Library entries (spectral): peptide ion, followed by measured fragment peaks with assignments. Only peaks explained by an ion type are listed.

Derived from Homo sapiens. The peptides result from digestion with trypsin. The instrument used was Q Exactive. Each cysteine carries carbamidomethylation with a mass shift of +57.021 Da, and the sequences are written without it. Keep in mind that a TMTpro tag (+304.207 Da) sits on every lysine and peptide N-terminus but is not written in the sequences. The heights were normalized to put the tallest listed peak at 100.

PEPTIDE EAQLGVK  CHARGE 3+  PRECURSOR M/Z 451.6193
- 305.215 21 cleaved tag
- 434.256 36 b1
- 550.389 17 y2
- 607.405 44 y3
- 633.353 100 b3
- 803.458 47 b5
Probability: 95%